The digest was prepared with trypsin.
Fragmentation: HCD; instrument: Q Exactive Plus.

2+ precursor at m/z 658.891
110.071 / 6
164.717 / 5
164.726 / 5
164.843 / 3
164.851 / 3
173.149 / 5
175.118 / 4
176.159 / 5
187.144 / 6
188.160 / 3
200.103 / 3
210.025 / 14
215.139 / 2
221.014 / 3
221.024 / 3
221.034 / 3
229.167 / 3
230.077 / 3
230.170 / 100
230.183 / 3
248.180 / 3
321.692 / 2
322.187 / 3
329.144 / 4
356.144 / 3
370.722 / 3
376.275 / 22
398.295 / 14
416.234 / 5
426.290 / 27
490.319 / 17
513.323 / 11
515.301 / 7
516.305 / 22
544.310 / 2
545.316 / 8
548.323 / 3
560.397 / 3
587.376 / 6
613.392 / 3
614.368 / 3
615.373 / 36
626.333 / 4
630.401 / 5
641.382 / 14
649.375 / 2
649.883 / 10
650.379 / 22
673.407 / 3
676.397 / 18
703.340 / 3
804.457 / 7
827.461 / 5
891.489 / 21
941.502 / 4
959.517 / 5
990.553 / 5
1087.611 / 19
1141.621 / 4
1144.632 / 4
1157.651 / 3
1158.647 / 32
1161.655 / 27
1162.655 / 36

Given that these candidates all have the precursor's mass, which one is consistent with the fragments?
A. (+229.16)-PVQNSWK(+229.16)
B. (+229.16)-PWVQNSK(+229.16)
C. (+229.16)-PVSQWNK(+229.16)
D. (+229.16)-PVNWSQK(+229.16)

(+229.16)-PVSQWNK(+229.16), labeled C. How many b and y ions does each candidate match? 6 for A, 3 for B, 11 for C and 5 for D.

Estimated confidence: 99%
Explained peaks: whole tag at 230.17; y1+ at 376.28; a2+ at 398.30; b2+ at 426.29; y2+ at 490.32; b3+ at 513.32; b4+ at 641.38; precursor-H2O++ at 649.88; precursor-NH3++ at 650.38; y3+ at 676.40; y4+ at 804.46; b5+ at 827.46; y5+ at 891.49; b6+ at 941.50; y6+ at 990.55